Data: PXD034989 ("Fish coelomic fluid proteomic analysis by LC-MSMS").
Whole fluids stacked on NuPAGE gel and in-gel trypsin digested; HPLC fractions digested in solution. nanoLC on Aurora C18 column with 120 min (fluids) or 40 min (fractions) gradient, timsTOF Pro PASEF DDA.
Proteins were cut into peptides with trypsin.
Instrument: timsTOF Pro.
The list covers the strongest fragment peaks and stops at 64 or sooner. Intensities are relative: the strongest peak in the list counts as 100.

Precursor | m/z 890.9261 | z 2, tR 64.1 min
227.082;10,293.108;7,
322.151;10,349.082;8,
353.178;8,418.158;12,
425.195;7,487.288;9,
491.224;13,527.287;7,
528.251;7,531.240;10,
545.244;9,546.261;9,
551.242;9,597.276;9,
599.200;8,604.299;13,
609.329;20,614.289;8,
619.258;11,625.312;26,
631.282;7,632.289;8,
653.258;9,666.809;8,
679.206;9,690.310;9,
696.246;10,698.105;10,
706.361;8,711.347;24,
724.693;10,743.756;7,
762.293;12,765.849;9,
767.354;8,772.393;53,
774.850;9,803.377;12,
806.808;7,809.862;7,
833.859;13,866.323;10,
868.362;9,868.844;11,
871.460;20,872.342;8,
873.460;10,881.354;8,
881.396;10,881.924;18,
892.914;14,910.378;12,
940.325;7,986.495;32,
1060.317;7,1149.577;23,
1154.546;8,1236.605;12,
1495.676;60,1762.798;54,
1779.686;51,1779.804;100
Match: TITDNSYDVYTGLYR
Match probability: 0.90
Modified residues: none | Theoretical neutral mass: 1779.8315 Da | Error: +3.4 ppm | Matched intensity: 24% | Bond coverage: 6 of 14 | Observed mass: 1779.838 Da
Annotated peaks:
mz,ion
609.329,y5
772.393,y6
871.460,y7
986.495,y8
1149.577,y9
1236.605,y10
632.289,b6
910.378,b8
666.809,y11-H2O++
774.850,y13-H2O++
614.289,b6-H2O
881.924,prec-H2O++
418.158,int. TDNS